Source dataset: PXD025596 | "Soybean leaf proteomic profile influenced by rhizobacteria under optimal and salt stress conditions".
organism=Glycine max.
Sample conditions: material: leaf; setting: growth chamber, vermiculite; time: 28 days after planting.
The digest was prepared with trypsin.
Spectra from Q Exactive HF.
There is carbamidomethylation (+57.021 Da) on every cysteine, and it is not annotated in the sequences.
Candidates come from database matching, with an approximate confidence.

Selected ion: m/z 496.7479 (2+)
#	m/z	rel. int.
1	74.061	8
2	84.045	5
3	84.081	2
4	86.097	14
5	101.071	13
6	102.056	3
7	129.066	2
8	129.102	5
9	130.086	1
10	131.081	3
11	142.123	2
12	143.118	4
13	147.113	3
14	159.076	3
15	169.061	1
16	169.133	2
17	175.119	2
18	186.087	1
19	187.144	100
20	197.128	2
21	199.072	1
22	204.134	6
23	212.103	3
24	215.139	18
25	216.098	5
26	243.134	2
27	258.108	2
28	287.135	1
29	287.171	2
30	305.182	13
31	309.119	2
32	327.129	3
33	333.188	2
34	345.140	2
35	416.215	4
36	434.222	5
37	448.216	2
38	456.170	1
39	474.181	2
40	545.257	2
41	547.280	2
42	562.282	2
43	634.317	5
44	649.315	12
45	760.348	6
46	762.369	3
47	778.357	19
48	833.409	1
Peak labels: a1+ 74.061, Imm-E-H2O 84.045, Imm-K-NH3 84.081, Imm-L/I 86.097, Imm-Q 101.071, Imm-E 102.056, y1-H2O+ 129.102, y1-NH3+ 130.086, internal TG-CO 131.081, y1+ 147.113, internal TG 159.076, a2+ 187.144, b2-H2O+ 197.128, y2+ 204.134, b2+ 215.139, internal SQ 216.098, internal LE 243.134, internal QE 258.108, y3-H2O+ 287.171, y3+ 305.182, internal ESQ-H2O 327.129, internal ESQ 345.140, y4-H2O+ 416.215, y4+ 434.222, internal ESQE 474.181, y5-NH3+ 545.257, y5+ 562.282, y6+ 649.315, y7-H2O+ 760.348, y7+ 778.357
Suggested sequence: TLESQETGK [near certain, 99%]
Mods: none
Monoisotopic mass: 991.4822 Da
Precursor error: -1.0 ppm
Backbone bonds with an ion: 7 of 8
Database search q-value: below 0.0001
Protein: Peptidyl-prolyl cis-trans isomerase (CYP28, I1LAV9)
Organism: Glycine max
Order not shown by the fragments: T1-L2